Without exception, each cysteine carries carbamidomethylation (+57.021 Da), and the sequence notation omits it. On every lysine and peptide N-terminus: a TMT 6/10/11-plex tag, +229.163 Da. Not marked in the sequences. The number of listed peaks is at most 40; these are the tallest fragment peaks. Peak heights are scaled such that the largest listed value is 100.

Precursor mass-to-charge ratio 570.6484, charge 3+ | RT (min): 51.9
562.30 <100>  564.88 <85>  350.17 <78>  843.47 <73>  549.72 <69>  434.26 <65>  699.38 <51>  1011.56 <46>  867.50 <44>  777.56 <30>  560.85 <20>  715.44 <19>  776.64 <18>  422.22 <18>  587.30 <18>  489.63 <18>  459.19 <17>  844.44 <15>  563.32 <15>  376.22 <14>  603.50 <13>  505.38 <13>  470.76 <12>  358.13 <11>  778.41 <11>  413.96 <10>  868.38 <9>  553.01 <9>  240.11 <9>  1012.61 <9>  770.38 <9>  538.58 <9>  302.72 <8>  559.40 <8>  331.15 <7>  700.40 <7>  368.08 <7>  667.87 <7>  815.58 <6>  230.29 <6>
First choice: TQQQQPAHGEK 99%
Modified residues: only the fixed ones
Chemical formula: C67[13C]8H122N20[15N]2O23
Bonds covered: 10 of 10
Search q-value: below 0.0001
Observed mass: 1708.923 Da
Residues the ladder does not order: none
Assigned peaks: 230.29: b(2)++, 331.15: b(1)+, 350.17: y(4)++, 376.22: y(1)+, 422.22: b(5)++, 434.26: y(6)++, 459.19: b(2)+, 470.76: b(6)++, 505.38: y(2)+, 559.40: a(3)+, 562.30: y(3)+, 563.32: y(3)+ iso1, 564.88: prec-H2O+++, 587.30: b(3)+, 603.50: b(9)++, 667.87: b(10)++, 699.38: y(4)+, 700.40: y(4)+ iso1, 715.44: b(4)+, 770.38: y(5)+, 843.47: b(5)+, 844.44: b(5)+ iso1, 867.50: y(6)+, 868.38: y(6)+ iso1, 1011.56: b(7)+, 1012.61: b(7)+ iso1

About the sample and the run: Taxonomy: Rattus norvegicus. Conditions of this sample: strain: Han Wistar (RjHan:WI); time: 12 weeks on diet; diet: CDAA and CSAA animals mixed in one TMT plex. The peptides result from digestion with trypsin. The instrument in this experiment was Orbitrap Fusion Lumos; ions were fragmented by CID. Low-resolution MS/MS; allow 0.5 m/z on fragment masses.